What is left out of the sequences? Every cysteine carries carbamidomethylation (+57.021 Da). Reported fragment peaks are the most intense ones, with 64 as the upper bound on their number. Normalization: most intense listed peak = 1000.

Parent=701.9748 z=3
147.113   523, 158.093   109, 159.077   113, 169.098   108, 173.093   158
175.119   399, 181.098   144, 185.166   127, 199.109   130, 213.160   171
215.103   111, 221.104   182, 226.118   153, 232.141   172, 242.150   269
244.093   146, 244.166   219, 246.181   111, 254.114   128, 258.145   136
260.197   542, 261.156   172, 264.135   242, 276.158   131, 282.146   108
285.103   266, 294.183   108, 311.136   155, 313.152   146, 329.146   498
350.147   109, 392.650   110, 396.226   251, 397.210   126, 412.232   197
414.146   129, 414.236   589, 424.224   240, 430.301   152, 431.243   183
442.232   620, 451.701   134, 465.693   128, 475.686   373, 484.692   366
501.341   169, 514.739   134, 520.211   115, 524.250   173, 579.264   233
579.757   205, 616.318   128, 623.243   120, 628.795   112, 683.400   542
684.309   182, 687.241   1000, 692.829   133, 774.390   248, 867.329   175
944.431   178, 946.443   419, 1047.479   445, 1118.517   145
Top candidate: M(ox)HESGEPTTATGDASANHFK [0.99]
Modifications: oxidation on M1 | Theoretical neutral mass: 2102.8963 Da | Intensity explained: 35% | Bonds covered: 12 of 19 | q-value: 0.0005 | Protein: Mitochondrial ornithine transporter 1 (CELE_T10F2.2, Q10050) | Protein positions: 1-20 | Species: Caenorhabditis elegans | Neutral mass: 2102.903 Da
Fragment matches: 147.113 [y1]; 221.104 [b2-CH4SO]; 244.093 [internal GDA]; 285.103 [b2]; 294.183 [y2]; 350.147 [b3-CH4SO]; 392.650 [b7²⁺]; 414.146 [b3]; 431.243 [y3]; 484.692 [b9-H2O²⁺]; 520.211 [b10-H2O²⁺]; 524.250 [y10²⁺]; 616.318 [y5]; 623.243 [b6-CH4SO]; 687.241 [b6]; 774.390 [y7]; 867.329 [b8-H2O]; 946.443 [y9]; 1047.479 [y10]; 1118.517 [y11]

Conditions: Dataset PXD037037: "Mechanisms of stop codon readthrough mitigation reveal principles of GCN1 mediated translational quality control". The study covers Caenorhabditis elegans and Homo sapiens. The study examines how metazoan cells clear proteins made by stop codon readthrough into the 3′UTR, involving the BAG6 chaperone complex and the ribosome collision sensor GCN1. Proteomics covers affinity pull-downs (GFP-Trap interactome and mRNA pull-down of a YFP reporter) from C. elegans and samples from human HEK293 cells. The digestion used trypsin. Setup: Q Exactive HF, HCD.